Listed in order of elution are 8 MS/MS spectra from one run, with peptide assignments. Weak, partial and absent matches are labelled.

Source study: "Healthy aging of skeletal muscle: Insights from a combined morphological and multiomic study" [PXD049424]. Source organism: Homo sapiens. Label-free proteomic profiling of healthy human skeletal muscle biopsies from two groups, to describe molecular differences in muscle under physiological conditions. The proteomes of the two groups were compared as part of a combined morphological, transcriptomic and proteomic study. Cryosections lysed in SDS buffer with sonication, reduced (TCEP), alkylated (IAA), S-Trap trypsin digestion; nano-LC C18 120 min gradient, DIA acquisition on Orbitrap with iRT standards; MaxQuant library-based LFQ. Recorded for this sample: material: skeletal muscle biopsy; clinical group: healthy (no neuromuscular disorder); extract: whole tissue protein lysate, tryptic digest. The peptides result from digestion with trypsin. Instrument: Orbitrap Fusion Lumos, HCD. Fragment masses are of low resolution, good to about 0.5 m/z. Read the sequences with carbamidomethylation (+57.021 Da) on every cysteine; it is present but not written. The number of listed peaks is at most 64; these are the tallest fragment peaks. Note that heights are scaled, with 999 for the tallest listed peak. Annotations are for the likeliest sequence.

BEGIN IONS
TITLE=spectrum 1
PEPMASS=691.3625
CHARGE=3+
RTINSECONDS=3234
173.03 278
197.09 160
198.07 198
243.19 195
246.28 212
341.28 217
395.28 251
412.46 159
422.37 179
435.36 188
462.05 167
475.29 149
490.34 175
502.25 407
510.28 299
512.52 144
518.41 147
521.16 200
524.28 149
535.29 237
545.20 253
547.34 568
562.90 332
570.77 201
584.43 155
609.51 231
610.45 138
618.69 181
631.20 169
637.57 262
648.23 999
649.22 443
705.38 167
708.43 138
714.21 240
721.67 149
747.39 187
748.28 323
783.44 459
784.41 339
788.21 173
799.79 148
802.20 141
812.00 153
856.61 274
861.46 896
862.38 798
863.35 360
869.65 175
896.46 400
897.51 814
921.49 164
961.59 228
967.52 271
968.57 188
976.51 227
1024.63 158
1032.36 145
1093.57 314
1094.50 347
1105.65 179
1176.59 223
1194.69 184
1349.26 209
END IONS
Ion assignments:
mz,ion
246.28,y2
490.34,y4
547.34,y5
648.23,y6
747.39,y7
961.59,y9
1105.65,y11
1176.59,y12
812.00,y16^2
783.44,b8
896.46,b9
967.52,b10
1024.63,b11
631.20,y6-17
708.43,b7-18
475.29,b10-18^2
1093.57,b12-18
535.29,a6
649.22,y6 isotope
968.57,b10 isotope
Interpretation: AGLAHLYGIAGSVN(+0.98)VTGDEVK
How sure: 0.90
Alternative assignments: none close

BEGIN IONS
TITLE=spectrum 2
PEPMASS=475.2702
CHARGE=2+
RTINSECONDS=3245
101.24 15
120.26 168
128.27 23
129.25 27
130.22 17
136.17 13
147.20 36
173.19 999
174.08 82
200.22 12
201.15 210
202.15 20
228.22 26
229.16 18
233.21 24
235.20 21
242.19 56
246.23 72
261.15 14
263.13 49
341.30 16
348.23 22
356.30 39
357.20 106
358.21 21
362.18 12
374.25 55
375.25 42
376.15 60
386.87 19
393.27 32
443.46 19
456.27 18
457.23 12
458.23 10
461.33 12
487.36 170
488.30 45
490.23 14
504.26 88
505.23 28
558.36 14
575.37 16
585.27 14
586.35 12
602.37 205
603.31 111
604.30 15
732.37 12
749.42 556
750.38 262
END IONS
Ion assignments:
mz,ion
147.20,y1
246.23,y2
374.25,y3
487.36,y4
602.37,y5
749.42,y6
201.15,b2
348.23,b3
228.22,y2-18
356.30,y3-18
357.20,y3-17
173.19,a2
120.26,Imm-F
358.21,y3-17 isotope
488.30,y4 isotope
750.38,y6 isotope
Interpretation: SLFDIQVK
How sure: 0.99
Alternative assignments: none close

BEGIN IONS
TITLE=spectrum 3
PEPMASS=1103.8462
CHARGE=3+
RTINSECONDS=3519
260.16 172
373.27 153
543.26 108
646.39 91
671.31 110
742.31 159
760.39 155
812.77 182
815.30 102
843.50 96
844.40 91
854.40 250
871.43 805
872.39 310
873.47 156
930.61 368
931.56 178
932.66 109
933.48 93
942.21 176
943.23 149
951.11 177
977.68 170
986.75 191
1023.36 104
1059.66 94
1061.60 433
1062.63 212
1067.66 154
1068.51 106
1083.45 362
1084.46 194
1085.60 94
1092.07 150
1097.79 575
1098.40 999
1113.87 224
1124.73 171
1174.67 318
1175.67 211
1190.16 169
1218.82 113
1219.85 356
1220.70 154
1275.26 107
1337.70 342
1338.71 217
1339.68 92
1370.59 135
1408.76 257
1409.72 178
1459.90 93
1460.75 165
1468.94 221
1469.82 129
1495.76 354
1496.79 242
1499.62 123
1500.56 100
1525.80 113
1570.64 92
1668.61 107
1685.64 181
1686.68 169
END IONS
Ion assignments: -
Interpretation: no reliable match

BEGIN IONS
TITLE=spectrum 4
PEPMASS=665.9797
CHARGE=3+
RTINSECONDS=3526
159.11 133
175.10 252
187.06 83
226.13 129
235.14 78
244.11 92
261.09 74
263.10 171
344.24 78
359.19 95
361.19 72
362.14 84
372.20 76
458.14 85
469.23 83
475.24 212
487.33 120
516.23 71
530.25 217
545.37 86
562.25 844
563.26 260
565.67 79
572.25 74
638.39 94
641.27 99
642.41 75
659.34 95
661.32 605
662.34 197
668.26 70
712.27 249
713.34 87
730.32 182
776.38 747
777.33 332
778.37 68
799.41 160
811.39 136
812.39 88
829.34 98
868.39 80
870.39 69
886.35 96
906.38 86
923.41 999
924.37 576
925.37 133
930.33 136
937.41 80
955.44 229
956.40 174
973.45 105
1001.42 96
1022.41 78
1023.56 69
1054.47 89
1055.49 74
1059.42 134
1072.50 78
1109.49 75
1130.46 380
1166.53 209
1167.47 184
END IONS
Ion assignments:
mz,ion
175.10,y1
361.19,y3
475.24,y4
562.25,y5
661.32,y6
776.38,y7
923.41,y8
1022.41,y9
1109.49,y10
1166.53,y11
159.11,b2
372.20,b5
659.34,b8
730.32,b9
829.34,b10
886.35,b11
973.45,b12
1072.50,b13
458.14,y4-17
906.38,y8-17
469.23,b6-18
641.27,b8-18
712.27,b9-18
811.39,b10-18
868.39,b11-18
955.44,b12-18
1054.47,b13-18
487.33,b12^2 or b6
563.26,y5 isotope
662.34,y6 isotope
713.34,b9-18 isotope
777.33,y7 isotope
924.37,y8 isotope
956.40,b12-18 isotope
1055.49,b13-18 isotope
1167.47,y11 isotope
Interpretation: GTGGVDTAAVGSVFDVSNADR picked at isotope +1
How sure: 0.70
Alternative assignments: none close

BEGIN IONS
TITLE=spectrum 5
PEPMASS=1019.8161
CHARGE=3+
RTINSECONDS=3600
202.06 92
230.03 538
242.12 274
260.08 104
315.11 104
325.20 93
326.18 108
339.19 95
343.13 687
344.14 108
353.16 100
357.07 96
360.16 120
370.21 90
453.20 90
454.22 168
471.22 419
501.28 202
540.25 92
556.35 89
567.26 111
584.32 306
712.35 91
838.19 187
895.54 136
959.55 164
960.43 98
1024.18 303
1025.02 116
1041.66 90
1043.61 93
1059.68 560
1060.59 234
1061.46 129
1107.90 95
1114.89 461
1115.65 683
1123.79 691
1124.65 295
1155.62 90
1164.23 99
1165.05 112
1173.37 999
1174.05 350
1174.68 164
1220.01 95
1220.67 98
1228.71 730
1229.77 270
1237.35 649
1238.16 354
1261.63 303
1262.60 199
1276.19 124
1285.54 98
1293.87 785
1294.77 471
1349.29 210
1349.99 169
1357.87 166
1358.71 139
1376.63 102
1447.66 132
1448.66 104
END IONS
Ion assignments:
mz,ion
260.08,y2
501.28,y4
1261.63,y10
1376.63,y11
1447.66,y12
838.19,y14^2
895.54,y15^2
959.55,y16^2
1024.18,y17^2
1059.68,y18^2
1123.79,y19^2
1173.37,y20^2
1237.35,y21^2
1293.87,y22^2
230.03,b2
343.13,b3
471.22,b4
584.32,b5
712.35,b6
1043.61,y8-18
1228.71,y21-18^2
1349.29,y23-18^2
325.20,b3-18
326.18,b3-17
453.20,b4-18
454.22,b4-17
567.26,b5-17
202.06,a2
315.11,a3
1262.60,y10 isotope
1448.66,y12 isotope
Interpretation: NDLQLQVQ(+0.98)AEQDNLADAEERCDQLIK
How sure: 0.65
Alternative assignments: NDLQLQVQAEQ(+0.98)DNLADAEERCDQLIK (0.15); NDLQLQ(+0.98)VQAEQDNLADAEERCDQLIK (0.05); NDLQLQVQAEQDN(+0.98)LADAEERCDQLIK (0.05)

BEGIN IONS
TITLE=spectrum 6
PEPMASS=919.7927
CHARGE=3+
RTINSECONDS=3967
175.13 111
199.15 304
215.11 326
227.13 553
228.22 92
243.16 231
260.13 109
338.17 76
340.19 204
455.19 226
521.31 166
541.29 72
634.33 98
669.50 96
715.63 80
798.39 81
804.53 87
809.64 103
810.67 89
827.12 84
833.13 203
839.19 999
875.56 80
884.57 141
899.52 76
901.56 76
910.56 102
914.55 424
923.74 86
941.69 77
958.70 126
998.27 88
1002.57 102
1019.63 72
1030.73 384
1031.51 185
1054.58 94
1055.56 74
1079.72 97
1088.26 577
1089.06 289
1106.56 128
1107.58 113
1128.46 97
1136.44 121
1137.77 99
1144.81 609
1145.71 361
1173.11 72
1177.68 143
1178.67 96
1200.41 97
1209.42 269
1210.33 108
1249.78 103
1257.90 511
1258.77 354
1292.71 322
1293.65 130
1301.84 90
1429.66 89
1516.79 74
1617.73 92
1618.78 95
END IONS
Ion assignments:
mz,ion
260.13,y2
521.31,y4
634.33,y5
804.53,y7
1019.63,y9
1106.56,y10
1177.68,y11
1292.71,y12
1429.66,y13
715.63,y13^2
1516.79,y14
1617.73,y15
809.64,y15^2
923.74,y17^2
1030.73,y20^2
1088.26,y21^2
1144.81,y22^2
1209.42,y23^2
1257.90,y24^2
839.19,y24^3
243.16,b2
340.19,b3
1249.78,b24^2
901.56,y8-17
1079.72,y21-18^2
215.11,a2
1002.57,y19^2 or y9-17
1107.58,y10 isotope
1178.67,y11 isotope
1293.65,y12 isotope
1618.78,y15 isotope
Interpretation: IEPELDGSAQ(+0.98)VTSHDASTNGLINFIK
How sure: 0.60
Alternative assignments: IEPELDGSAQVTSHDASTNGLINFIK picked at isotope +1 (0.25)

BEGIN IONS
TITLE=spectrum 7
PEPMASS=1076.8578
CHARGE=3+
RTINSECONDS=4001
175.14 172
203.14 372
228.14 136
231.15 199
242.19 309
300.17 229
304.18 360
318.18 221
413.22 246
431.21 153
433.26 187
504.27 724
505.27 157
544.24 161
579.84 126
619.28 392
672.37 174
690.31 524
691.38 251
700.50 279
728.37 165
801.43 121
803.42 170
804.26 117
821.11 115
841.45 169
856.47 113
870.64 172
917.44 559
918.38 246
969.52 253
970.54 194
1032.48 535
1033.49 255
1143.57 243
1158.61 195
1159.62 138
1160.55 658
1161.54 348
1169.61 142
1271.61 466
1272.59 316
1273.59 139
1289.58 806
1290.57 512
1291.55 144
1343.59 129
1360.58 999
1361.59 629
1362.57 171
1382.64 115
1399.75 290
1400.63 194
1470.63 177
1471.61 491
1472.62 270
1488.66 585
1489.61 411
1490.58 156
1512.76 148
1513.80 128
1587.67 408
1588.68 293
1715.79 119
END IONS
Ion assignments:
mz,ion
175.14,y1
304.18,y2
433.26,y3
504.27,y4
619.28,y5
690.31,y6
803.42,y7
917.44,y8
1032.48,y9
1160.55,y10
1289.58,y11
1360.58,y12
1488.66,y13
1587.67,y14
1715.79,y15
1399.75,y24^2
231.15,b2
318.18,b3
431.21,b4
544.24,b5
672.37,b6
801.43,b7
1158.61,b10
579.84,b10^2
1271.61,b11
1143.57,y10-17
1470.63,y13-18
1471.61,y13-17
300.17,b3-18
413.22,b4-18
1382.64,b12-18
203.14,a2
1343.59,y12-17 or y23^2
505.27,y4 isotope
691.38,y6 isotope
918.38,y8 isotope
1033.49,y9 isotope
1159.62,b10 isotope
1161.54,y10 isotope
1272.59,b11 isotope
1290.57,y11 isotope
1361.59,y12 isotope
1472.62,y13-17 isotope
1489.61,y13 isotope
1588.68,y14 isotope
Interpretation: MVSLLQEKNDLQ(+0.98)LQVQAEQDNLADAEER
How sure: 0.45
Alternative assignments: MVSLLQEKNDLQLQVQAEQDNLADAEER picked at isotope +1 (0.15); MVSLLQEKNDLQLQVQ(+0.98)AEQDNLADAEER (0.10); MVSLLQEKN(+0.98)DLQLQVQAEQDNLADAEER (0.05)

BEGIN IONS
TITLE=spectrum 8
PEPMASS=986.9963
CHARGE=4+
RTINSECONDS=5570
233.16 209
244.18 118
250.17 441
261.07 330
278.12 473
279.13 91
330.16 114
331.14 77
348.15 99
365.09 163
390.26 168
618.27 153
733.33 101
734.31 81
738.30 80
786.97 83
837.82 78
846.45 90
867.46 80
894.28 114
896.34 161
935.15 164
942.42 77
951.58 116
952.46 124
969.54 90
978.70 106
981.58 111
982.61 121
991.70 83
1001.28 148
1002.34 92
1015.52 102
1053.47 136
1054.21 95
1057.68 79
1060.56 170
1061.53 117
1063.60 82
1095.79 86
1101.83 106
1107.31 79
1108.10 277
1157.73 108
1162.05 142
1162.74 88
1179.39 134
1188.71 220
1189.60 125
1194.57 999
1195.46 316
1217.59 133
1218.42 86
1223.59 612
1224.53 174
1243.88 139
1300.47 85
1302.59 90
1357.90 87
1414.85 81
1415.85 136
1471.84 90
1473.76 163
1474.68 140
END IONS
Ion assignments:
mz,ion
390.26,y3
618.27,y5
733.33,y6
846.45,y7
1060.56,y9
1188.71,y10
1302.59,y11
1473.76,y13
786.97,y14^2
837.82,y15^2
894.28,y16^2
951.58,y17^2
1001.28,y18^2
1057.68,y19^2
1179.39,y21^2
1414.85,y25^2
1107.31,y29^3
278.12,b2
365.09,b3
261.07,b2-17
348.15,b3-17
250.17,a2
982.61,p-18^4
1061.53,y9 isotope
1189.60,y10 isotope
1474.68,y13 isotope
Interpretation: NYSPYYNTIDDLKDQIVDLTVGNNKTLLDIDNTR picked at isotope +1
How sure: 0.60
Alternative assignments: NYSPYYNTIDDLKDQ(+0.98)IVDLTVGNNKTLLDIDNTR (0.15); NYSPYYNTIDDLKDQIVDLTVGN(+0.98)NKTLLDIDNTR (0.05)